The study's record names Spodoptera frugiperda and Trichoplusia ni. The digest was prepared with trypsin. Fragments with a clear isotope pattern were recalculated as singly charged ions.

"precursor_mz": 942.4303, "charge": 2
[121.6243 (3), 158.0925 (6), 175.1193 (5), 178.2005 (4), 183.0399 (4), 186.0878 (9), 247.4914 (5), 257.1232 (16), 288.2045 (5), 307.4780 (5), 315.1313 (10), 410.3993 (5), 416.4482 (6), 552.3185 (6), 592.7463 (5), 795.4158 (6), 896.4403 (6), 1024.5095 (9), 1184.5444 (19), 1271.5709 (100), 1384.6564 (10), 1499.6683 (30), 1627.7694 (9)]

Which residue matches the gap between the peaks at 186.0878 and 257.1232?
Difference 71.0354, in line with alanine (A) (residue mass 71.0371).

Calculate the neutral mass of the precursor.
(m/z − 1.00728) × 2 = 1882.846 Da.

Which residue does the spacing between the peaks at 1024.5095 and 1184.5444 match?
It works out to 160.0349, which fits cysteine (C) with carbamidomethylation (residue mass 160.0306).

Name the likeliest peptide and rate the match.
1) NAAQDISC[Carbamidomethyl]QTNETYIR (prob. 0.99)

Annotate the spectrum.
a2+ at 158.0925; y1+ at 175.1193; b2+ at 186.0878; b3+ at 257.1232; y2+ at 288.2045; int AQD at 315.1313; y4+ at 552.3185; y7+ at 896.4403; y8+ at 1024.5095; y9+ at 1184.5444; y10+ at 1271.5709; y11+ at 1384.6564; y12+ at 1499.6683; y13+ at 1627.7694

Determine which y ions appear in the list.
y1, y2, y4, y7, y8, y9, y10, y11, y12 and y13.

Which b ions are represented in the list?
b2 and b3.

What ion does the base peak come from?
m/z 1271.5709, ion y10+, the last 10 residues (SCQTNETYIR), charge 1+.